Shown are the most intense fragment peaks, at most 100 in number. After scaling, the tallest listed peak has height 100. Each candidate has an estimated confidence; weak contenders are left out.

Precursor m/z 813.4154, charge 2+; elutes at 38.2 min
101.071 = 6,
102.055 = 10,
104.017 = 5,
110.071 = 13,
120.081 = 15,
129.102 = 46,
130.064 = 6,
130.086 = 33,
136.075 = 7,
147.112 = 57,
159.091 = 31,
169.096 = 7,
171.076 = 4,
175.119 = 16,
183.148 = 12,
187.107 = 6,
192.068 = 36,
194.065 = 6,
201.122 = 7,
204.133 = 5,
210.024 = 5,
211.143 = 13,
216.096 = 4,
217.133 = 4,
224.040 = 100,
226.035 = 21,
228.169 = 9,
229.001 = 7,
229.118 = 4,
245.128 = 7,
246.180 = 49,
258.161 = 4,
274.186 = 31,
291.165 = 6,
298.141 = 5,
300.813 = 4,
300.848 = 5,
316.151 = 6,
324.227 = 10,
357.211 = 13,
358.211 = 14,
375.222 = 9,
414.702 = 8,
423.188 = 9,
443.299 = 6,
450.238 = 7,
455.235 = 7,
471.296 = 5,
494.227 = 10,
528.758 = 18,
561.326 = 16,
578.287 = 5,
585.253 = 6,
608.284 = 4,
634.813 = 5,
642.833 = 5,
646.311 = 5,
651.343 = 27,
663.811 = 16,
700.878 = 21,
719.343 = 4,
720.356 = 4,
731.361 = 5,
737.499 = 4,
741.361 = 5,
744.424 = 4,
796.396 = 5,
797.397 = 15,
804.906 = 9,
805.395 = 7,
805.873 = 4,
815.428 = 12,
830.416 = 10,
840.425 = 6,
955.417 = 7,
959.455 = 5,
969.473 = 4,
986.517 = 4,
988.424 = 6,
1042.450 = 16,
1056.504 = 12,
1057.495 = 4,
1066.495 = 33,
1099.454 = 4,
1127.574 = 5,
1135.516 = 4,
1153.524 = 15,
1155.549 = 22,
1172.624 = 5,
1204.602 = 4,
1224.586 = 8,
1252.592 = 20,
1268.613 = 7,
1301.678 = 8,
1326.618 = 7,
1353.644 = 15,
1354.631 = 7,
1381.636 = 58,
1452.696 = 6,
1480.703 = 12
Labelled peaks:
175.119 y1 +R
274.186 y2 +V
646.311 y6
955.417 y9 +GHD
1042.450 y10 +S
1155.549 y11 +I
1268.613 y12 +I
634.813 y12²⁺
245.128 b2 +FP
358.211 b3 +L
471.296 b4 +I
731.361 y14-NH3²⁺
217.133 a2
443.299 a4
804.906 precursor-NH3²⁺
102.055 imm. E
110.071 imm. H
120.081 imm. F
ID: FPLIISGHDAEGDVR 90%
Precursor error: -2.9 ppm
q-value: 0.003
Measured neutral mass: 1624.816 Da
Order not fixed by the main ion series: F1-P2, G7-D9, A10-D13

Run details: enzyme=trypsin. Data acquired on Q Exactive HF.